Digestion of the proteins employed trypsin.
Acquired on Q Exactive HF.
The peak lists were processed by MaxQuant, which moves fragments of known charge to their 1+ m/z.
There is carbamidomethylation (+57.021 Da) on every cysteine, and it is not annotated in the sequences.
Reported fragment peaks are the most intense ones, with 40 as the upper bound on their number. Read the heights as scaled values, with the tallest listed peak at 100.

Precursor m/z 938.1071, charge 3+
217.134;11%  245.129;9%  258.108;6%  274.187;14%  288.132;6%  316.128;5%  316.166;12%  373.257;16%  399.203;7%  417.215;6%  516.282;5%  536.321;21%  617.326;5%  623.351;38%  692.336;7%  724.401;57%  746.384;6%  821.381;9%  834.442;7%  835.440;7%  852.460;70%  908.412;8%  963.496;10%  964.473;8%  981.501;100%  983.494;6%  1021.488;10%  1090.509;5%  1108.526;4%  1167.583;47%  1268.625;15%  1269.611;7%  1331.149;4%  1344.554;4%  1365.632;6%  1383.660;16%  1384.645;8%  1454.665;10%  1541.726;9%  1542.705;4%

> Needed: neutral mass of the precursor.
2811.299 Da; that is (m/z − 1.00728) times 3.

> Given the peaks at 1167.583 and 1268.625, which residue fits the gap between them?
The spacing comes out at 101.042. That corresponds to threonine (T), residue mass 101.048.

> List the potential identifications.
LSPFATFQESYSADTWEQTSYVVR
Certainty: 0.99

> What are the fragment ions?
[(981.501, "y8"), (852.460, "y7"), (724.401, "y6"), (1167.583, "y9"), (623.351, "y5"), (536.321, "y4"), (1383.660, "y11"), (373.257, "y3"), (1268.625, "y10"), (274.187, "y2"), (316.166, "internal-PFA"), (217.134, "internal-PF-CO"), (963.496, "y8-H2O"), (1021.488, "b9"), (245.129, "internal-PF"), (1541.726, "y13"), (964.473, "y8-NH3"), (835.440, "y7-NH3"), (834.442, "y7-H2O"), (692.336, "y11++"), (417.215, "internal-PFAT"), (1365.632, "y11-H2O"), (258.108, "internal-QE"), (746.384, "b7-H2O"), (288.132, "internal-TW"), (516.282, "b5"), (316.128, "internal-WE"), (617.326, "b6"), (1090.509, "b10-H2O"), (1108.526, "b10")]